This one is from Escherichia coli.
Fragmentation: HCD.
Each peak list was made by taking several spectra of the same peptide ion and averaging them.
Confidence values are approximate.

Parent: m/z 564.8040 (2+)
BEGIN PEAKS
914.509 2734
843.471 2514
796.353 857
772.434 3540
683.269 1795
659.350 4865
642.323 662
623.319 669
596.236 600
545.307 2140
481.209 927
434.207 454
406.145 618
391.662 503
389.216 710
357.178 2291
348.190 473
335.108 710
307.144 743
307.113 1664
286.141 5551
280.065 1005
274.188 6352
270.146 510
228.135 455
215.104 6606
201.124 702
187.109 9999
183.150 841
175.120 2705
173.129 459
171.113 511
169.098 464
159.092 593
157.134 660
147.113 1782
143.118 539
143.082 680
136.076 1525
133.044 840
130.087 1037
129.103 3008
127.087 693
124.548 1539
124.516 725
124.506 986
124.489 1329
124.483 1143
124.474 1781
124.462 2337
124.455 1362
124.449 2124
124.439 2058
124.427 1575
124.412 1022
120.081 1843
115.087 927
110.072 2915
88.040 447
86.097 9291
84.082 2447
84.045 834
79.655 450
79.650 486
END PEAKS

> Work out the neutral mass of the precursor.
M = (m/z − 1.00728) × 2 = 1127.593 Da.

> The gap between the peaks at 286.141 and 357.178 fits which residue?
The gap amounts to 71.037; the matching residue is alanine (A) at residue mass 71.037.

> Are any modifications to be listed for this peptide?
No, there is none to report.

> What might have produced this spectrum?
DVAALNGVDVR [99%]

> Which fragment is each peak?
{"175.120": "y1", "274.188": "y2", "389.216": "y3", "545.307": "y5", "659.350": "y6", "772.434": "y7", "843.471": "y8", "914.509": "y9", "215.104": "b2", "286.141": "b3", "357.178": "b4", "642.323": "y6-17", "623.319": "b7-18", "88.040": "a1", "187.109": "a2", "115.087": "internal AA-28", "143.082": "internal AA", "143.118": "internal VA-28", "171.113": "internal VA", "228.135": "internal LN", "86.097": "immonium L/I"}

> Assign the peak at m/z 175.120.
You are looking at y1 at m/z 175.120, which corresponds to the last residue (R), charge 1+.

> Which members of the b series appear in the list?
b2, b3 and b4.